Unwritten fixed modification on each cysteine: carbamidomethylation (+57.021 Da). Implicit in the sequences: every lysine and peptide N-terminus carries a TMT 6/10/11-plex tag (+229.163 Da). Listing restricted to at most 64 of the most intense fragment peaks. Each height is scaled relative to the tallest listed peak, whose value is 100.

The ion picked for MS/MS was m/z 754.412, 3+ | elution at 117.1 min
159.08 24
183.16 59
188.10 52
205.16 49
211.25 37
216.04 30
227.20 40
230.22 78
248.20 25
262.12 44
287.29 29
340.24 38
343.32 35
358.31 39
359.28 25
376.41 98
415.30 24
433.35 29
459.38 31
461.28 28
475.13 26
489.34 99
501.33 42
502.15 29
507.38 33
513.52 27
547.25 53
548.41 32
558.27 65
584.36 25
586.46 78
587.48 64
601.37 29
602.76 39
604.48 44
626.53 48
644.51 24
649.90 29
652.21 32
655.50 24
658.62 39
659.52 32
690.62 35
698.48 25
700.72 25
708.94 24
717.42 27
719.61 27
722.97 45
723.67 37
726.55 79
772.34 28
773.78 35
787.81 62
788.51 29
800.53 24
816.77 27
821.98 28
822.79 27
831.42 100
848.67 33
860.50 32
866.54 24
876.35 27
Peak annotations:
* 205.16 = y1
* 262.12 = y2
* 601.37 = y5
* 501.33 = b5^2+
* 586.46 = b7^2+
* 658.62 = b9^2+
* 722.97 = b10^2+
* 787.81 = b11^2+
* 821.98 = b12-H2O^2+
* 831.42 = b3 or b12^2+
* 159.08 = Imm-W
Call: KPFVALGSGEESPLEGW
Certainty: very high, 99%
Modified residues: only the fixed ones; Monoisotopic mass: 2260.2145 Da; Share of listed intensity explained: 21%; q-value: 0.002; Protein match: tRNA-dihydrouridine(20) synthase [NAD(P)+]-like (DUS2, Q9NX74); Location: 477-493; Measured neutral mass: 2260.214 Da

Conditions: The sample was prepared from Homo sapiens. Cleavage enzyme: trypsin. Measured on Orbitrap Fusion (HCD). Fragment masses are of low resolution, good to about 0.5 m/z.